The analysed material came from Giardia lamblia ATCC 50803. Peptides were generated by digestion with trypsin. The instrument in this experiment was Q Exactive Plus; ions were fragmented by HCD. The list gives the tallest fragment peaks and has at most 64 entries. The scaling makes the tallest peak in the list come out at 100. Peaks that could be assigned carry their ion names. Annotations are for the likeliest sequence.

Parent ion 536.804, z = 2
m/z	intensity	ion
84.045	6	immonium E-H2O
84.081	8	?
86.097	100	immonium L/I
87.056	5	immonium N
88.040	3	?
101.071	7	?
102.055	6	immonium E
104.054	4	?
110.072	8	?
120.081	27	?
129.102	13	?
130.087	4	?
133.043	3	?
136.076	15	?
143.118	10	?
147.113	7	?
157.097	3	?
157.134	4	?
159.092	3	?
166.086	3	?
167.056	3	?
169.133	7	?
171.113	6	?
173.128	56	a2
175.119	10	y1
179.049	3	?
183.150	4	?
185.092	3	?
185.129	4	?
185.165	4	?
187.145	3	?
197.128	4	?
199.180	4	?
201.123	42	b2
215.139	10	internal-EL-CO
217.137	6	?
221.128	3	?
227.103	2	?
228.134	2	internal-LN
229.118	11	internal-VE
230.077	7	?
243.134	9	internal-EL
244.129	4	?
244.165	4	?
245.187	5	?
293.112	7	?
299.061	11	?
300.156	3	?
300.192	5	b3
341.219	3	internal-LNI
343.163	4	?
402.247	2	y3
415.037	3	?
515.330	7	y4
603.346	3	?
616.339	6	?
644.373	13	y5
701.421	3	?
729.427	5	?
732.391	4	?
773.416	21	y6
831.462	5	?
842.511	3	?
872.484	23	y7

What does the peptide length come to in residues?
Residue count: 9.

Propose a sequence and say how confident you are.
SIVEELNIR
Conf.: 0.99

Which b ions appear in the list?
b2 and b3.